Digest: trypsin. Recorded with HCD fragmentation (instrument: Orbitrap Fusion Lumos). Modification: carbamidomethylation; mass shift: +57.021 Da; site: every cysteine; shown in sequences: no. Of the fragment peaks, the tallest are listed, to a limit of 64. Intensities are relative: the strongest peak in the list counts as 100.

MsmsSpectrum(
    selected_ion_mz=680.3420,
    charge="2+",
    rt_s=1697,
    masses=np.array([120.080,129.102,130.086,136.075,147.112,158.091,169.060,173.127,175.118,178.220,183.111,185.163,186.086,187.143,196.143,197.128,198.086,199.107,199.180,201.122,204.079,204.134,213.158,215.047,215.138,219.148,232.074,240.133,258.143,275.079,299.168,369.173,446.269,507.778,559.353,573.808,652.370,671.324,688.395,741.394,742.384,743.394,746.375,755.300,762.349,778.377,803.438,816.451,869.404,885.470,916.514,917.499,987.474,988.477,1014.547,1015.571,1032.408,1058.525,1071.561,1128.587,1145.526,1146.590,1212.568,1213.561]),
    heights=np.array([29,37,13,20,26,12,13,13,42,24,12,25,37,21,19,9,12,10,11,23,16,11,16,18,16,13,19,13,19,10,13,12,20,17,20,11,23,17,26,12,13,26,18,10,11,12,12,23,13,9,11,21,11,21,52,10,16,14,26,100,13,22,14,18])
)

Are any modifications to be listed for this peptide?
Negative.

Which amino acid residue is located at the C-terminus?
Arginine [R].

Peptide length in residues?
It contains 13 residues.

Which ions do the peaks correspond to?
y1 +R (175.118), y4 +SAL (446.269), y5 +L (559.353), y6 +E (688.395), y7 +Q (816.451), y8 +T (917.499), y9 +P (1014.547), y9 2+ (507.778), y11 +GG (1128.587), b2 +AC (232.074), y1-NH3 (158.091), a2 (204.079), precursor-H2O 2+ (671.324), int. CGG (275.079)

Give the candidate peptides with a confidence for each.
- ACGGPTQELSALR | good, 90%

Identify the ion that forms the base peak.
Ion y11 is the peak at m/z 1128.587: the last 11 residues (GGPTQELSALR), charge 1+.

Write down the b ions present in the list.
b2.

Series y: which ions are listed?
y1, y4, y5, y6, y7, y8, y9 and y11.

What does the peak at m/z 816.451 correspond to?
m/z 816.451 is identified as y7, representing the last 7 residues (QELSALR), charge 1+.